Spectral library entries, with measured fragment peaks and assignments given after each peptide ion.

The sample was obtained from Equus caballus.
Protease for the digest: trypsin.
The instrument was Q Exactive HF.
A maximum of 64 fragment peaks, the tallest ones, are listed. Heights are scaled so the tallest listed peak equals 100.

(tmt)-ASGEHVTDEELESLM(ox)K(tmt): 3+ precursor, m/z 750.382
110.072 59 immonium H
173.128 4
175.119 10
215.139 3
217.082 6 int. TD
230.170 24 whole tag
245.076 4 int. DE
246.156 27
259.092 3 int. EE
273.212 4 a1
342.187 15
346.124 4 int. TDE
347.179 3 b5-H2O^2
355.683 5
356.184 100 b5^2
359.212 5
374.119 4 int. DEE
376.275 23 y1
391.721 5
405.718 25 b6^2
445.260 4 b3
447.237 7 b7-H2O^2
456.242 21 b7^2
459.312 29 y2-CH4SO
475.166 5 int. TDEE
504.750 13 b8-H2O^2
513.756 46 b8^2
523.311 18 y2
546.308 8 a4
564.280 10
569.272 5 b9-H2O^2
572.396 16 y3-CH4SO
573.300 4
574.303 75 b4
577.776 3
578.277 38 b9^2
628.801 9
633.793 9 b10-H2O^2
636.395 6 y3
642.798 41 b10^2
659.428 33 y4-CH4SO
683.367 10 a5
699.340 7 b11^2
711.361 43 b5
717.883 9
723.426 16 y4
763.861 3 b12^2
770.461 5
782.436 4 a6
788.471 26 y5-CH4SO
790.422 3
798.374 3 b13-H2O^2
810.430 15 b6
852.469 8 y5
901.555 14 y6-CH4SO
965.551 4 y6
1026.504 6 b8
1030.598 6 y7-CH4SO
1253.639 5
1274.668 4 y9-CH4SO
1284.592 3 b10
1340.656 4
1341.660 6
1375.715 8 y10-CH4SO
ID confidence: 99%